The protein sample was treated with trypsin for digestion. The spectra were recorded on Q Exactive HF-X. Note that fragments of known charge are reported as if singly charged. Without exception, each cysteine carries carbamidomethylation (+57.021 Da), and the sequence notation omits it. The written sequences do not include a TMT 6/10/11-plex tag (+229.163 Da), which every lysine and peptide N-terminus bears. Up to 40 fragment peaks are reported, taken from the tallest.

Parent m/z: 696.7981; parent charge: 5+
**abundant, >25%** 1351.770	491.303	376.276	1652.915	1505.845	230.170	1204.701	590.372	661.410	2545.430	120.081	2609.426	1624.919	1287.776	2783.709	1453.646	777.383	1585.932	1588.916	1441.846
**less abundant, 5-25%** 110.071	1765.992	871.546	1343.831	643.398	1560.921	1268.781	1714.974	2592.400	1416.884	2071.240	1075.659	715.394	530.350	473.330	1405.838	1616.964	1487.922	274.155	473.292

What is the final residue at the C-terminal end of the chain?
Lysine (K).

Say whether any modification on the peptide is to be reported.
Yes. Modification entry: oxidation on M3.

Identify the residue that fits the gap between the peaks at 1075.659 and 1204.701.
gap=129.042; residue=glutamate (E); residue mass=129.043

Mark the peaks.
| m/z | ion |
|---|---|
| 120.08 | Imm-F |
| 230.17 | tag ion |
| 376.28 | y1 |
| 473.29 | y2-H2O |
| 491.30 | y2 |
| 590.37 | y3 |
| 643.40 | y4-H2O |
| 661.41 | y4 |
| 715.39 | int(NQKD) |
| 871.55 | y6 |
| 1075.66 | b5 |
| 1204.70 | b6 |
| 1287.78 | b7-CH4SO |
| 1343.83 | y8 |
| 1351.77 | b7 |
| 1441.85 | b9-CH4SO |
| 1505.85 | b9 |
| 1585.93 | y10 |
| 1588.92 | b10-CH4SO |
| 1624.92 | a10 |
| 1652.92 | b10 |
| 1714.97 | y11 |
| 1765.99 | b11 |
| 2545.43 | b16-CH4SO |
| 2592.40 | b16-NH3 |
| 2609.43 | b16 |

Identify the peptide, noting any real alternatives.
VLM(ox)EKEFPGFLENQKDPLAVDK (99%)

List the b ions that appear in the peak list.
b5, b6, b7, b9, b10, b11 and b16.

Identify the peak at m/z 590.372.
That's y3 at m/z 590.372, in other words the last 3 residues (VDK), charge 1+.